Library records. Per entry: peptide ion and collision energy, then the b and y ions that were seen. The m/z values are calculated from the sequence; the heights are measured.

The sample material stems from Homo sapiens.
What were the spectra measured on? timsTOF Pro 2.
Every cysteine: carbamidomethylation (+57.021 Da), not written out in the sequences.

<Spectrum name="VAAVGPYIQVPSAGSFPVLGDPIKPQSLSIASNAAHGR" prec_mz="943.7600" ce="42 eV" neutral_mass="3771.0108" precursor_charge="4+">
<mz>392.1964 398.2398 511.2736 656.3419 658.3559 704.8682 712.3485 873.9841 896.4697 960.0083 983.5017 998.5670 1114.6110 1182.6517 1501.2964</mz>
<intensity>43 32 21 20 41 61 19 51 28 79 11 22 100 26 51</intensity>
<ann>"y8 2+" "b5" "y5" "y13 2+" "b7" "y14 2+" "y7" "y17 2+" "y9" "y19 2+" "y10" "b10" "y22 2+" "b12" "y30 2+"</ann>
</Spectrum>

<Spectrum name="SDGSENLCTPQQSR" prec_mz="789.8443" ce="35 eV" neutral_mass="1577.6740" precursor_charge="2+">
<mz>262.1510 347.1198 476.1623 518.2681 590.2053 615.3209 703.2893 716.3686 876.3992 989.4833 1103.5262 1232.5688</mz>
<intensity>33 23 36 32 33 85 71 65 32 14 84 100</intensity>
<ann>"y2" "b4" "b5" "y4" "b6" "y5" "b7" "y6" "y7" "y8" "y9" "y10"</ann>
</Spectrum>

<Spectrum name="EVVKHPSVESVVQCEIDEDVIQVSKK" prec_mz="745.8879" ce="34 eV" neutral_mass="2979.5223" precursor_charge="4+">
<mz>229.1183 275.2078 345.7003 362.2398 389.2163 401.2633 438.7505 456.2816 458.7767 461.3082 503.2718 523.2980 546.7878 580.8115 589.3668 593.3406 596.3220 637.3535 645.8563 701.8748 702.4509 709.8856 777.4254 781.8901 801.5193 845.9194 854.4222 895.4537 910.9642 916.5462 944.9879 988.5039 1005.5364 1045.5887 1053.0251 1090.5125 1102.5593 1160.6157 1191.6368 1194.6018 1273.6998 1290.7052 1402.7424 1562.7731</mz>
<intensity>50 10 61 57 45 57 82 35 100 62 29 32 59 75 65 66 43 70 48 43 30 22 12 51 13 40 22 69 31 73 23 22 10 50 13 26 11 42 22 44 23 33 27 11</intensity>
<ann>"b2" "y2" "b6 2+" "y3" "b7 2+" "y7 2+" "b8 2+" "b4" "y8 2+" "y4" "b9 2+" "y9 2+" "b10 2+" "y10 2+" "y5" "b5" "b11 2+" "y11 2+" "b12 2+" "y12 2+" "y6" "b13 2+" "b7" "y13 2+" "y7" "y14 2+" "b15 2+" "y15 2+" "b16 2+" "y8" "y16 2+" "y17 2+" "b9" "y9" "y18 2+" "b19 2+" "y19 2+" "y10" "b11" "y21 2+" "y11" "b12" "y12" "y13"</ann>
</Spectrum>

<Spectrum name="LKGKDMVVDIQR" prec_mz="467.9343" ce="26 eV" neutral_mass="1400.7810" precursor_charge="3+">
<mz>303.1775 416.2616 427.3027 531.2885 542.3297 552.2975 580.8082 630.3569 644.8557 673.3702 729.4254 772.4386 860.4658 975.4928</mz>
<intensity>18 64 10 100 22 24 46 68 37 32 9 54 35 32</intensity>
<ann>"y2" "y3" "b4" "y4" "b5" "y9 2+" "y10 2+" "y5" "y11 2+" "b6" "y6" "b7" "y7" "y8"</ann>
</Spectrum>

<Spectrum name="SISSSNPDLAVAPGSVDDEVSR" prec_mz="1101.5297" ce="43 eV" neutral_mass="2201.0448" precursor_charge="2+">
<mz>361.2194 576.2624 605.2889 673.3151 901.4261 906.4163 963.4378 972.4633 1060.4906 1071.5317 1131.5277 1142.5688 1230.5961 1301.6332 1482.7434 1626.7970</mz>
<intensity>59 91 83 16 17 30 66 67 71 36 77 83 46 100 57 56</intensity>
<ann>"y3" "b6" "y5" "b7" "b9" "y8" "y9" "b10" "y10" "b11" "y11" "b12" "y12" "y13" "b16" "y16"</ann>
</Spectrum>

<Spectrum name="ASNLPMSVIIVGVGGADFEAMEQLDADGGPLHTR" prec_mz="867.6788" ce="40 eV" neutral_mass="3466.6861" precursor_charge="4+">
<mz>273.1194 737.4053 800.3971 1038.4963 1093.9922 1279.6389 1610.7592</mz>
<intensity>78 100 16 31 70 78 48</intensity>
<ann>"b3" "y7" "b8" "y10" "y21 2+" "y12" "y15"</ann>
</Spectrum>